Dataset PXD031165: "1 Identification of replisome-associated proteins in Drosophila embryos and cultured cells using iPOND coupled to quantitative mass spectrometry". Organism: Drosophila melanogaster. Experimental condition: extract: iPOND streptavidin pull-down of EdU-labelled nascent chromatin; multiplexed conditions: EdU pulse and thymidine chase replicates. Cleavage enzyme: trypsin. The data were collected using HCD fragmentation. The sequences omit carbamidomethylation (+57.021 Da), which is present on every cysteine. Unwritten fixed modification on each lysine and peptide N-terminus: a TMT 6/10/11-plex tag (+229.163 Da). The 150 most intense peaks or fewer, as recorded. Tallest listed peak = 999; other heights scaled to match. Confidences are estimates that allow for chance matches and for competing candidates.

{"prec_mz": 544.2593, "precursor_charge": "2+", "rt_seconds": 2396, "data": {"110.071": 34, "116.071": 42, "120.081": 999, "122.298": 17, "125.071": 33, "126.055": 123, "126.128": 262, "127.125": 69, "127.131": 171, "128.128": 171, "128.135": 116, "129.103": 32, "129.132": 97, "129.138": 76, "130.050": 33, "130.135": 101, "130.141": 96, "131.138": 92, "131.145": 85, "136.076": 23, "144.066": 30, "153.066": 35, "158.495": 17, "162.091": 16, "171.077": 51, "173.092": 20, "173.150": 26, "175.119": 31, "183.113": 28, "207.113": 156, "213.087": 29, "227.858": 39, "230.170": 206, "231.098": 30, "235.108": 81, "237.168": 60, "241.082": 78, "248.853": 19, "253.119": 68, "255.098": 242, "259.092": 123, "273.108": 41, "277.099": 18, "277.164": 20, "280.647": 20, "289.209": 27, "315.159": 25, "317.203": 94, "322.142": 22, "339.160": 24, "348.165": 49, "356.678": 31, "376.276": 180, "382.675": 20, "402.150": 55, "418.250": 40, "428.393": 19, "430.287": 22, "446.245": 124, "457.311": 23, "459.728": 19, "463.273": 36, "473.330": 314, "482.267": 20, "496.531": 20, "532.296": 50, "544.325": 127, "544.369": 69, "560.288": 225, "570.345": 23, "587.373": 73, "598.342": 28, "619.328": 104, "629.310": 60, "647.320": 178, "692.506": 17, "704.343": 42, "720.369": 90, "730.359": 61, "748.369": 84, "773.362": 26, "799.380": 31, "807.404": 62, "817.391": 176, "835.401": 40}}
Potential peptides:
1. SENSTSFS [almost certain, 99%]
Modified residues: only the fixed ones
Chemical formula: C42[13C]4H71N10[15N]O19
Monoisotopic mass: 1086.5032 Da
Explained intensity: 60%
Backbone bonds with an ion: 6 of 7
Species: Drosophila melanogaster
Annotation:
F immonium	120.08
reporter ion	126.13
reporter ion	127.13
reporter ion	127.13
reporter ion	128.13
reporter ion	128.14
reporter ion	129.13
reporter ion	129.14
reporter ion	130.14
reporter ion	130.14
reporter ion	131.14
reporter ion	131.15
cleaved tag	230.17
y2-H2O	235.11
y2	253.12
a1	289.21
b1	317.20
y3-H2O	322.14
a2	418.25
b2	446.25
a3	532.30
b3	560.29
a4	619.33
b4-H2O	629.31
b4	647.32
a5	720.37
b5-H2O	730.36
b5	748.37
a6	807.40
b6-H2O	817.39
b6	835.40